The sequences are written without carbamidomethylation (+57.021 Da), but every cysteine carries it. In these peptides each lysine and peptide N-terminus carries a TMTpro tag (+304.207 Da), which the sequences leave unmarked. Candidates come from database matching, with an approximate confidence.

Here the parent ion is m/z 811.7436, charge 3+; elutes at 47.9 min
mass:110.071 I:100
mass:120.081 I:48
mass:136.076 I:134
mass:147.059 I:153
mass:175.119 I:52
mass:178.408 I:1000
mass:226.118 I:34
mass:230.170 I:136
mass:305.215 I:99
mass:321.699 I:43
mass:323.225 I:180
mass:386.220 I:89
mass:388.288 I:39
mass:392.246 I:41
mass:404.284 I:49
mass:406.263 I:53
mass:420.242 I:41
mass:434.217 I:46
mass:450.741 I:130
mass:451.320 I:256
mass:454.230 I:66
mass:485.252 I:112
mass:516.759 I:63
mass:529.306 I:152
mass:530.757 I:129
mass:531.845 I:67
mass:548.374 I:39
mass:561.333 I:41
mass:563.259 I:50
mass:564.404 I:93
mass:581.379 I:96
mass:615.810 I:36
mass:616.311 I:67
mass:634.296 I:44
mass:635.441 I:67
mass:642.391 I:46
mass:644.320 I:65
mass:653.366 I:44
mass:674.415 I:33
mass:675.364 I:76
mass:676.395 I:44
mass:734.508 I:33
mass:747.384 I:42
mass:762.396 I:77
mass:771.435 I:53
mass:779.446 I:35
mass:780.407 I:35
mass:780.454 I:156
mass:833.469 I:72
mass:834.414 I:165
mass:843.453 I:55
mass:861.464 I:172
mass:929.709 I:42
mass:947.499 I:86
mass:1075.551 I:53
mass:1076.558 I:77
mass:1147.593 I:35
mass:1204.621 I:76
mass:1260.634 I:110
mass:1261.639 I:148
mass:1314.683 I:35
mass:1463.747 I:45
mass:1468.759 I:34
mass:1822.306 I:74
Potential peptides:
1) SHLEECLGGAQISLAEVCR | 99%
Modifications: only the fixed ones
Molecular formula: C95[13C]7H170N28[15N]2O34S2
Error: -0.9 ppm
Bonds covered: 17 of 18
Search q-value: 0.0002
Protein: Protein KIBRA (WWC1, Q8IX03)
Location: 754-772
Peak assignments: [(110.071, "imm. H"), (175.119, "y1"), (305.215, "intact tag"), (321.699, "b3²⁺"), (386.220, "b4²⁺"), (392.246, "b1"), (434.217, "y3"), (450.741, "b5²⁺"), (529.306, "b2"), (530.757, "b6²⁺"), (563.259, "y4"), (615.810, "b8²⁺"), (634.296, "y5"), (642.391, "b3"), (644.320, "b9²⁺"), (747.384, "y6"), (771.435, "b4"), (834.414, "y7"), (947.499, "y8"), (1075.551, "y9"), (1260.634, "y12"), (1261.639, "y12 M+1")]

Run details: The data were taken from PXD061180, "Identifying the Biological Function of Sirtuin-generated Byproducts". The biological material was derived from Homo sapiens. Conditions of this sample: strain: HCT116; material: cell lysate; extract: soluble fraction after 48-58 °C heat gradient; multiplexed treatments: water control, O-acetyl-ADP-ribose, ADP-ribose, nicotinamide, NAD, AMP (1 mM each). Digestion: trypsin. Instrument used: Orbitrap Fusion Lumos. Fragmentation used: HCD.